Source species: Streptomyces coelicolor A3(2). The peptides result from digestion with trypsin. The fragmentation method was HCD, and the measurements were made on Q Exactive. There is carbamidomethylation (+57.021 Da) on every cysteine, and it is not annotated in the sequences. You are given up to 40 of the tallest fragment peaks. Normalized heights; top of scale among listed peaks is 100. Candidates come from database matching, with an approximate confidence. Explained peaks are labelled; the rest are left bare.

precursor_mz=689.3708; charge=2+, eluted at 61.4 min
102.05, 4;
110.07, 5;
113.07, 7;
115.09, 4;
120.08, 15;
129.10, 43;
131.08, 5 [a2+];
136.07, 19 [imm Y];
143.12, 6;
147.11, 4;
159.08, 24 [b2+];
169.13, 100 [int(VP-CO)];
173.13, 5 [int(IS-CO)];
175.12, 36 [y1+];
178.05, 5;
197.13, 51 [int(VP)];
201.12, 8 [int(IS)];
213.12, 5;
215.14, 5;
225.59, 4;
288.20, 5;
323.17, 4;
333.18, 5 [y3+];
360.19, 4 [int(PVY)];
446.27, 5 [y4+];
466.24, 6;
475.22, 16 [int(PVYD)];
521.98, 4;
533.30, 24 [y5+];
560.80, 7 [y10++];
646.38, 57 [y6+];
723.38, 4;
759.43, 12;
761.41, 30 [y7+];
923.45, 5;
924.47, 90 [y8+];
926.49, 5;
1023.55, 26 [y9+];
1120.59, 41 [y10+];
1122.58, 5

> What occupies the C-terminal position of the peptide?
Arginine, i.e. R.

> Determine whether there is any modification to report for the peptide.
The answer is no.

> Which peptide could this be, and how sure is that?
{"TGVPVYDISLSAR": "99%"}

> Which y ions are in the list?
y1, y3, y4, y5, y6, y7, y8, y9 and y10.

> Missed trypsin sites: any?
No missed cleavages.

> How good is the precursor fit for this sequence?
Error in ppm: -2.1 (calculated m/z 689.3723).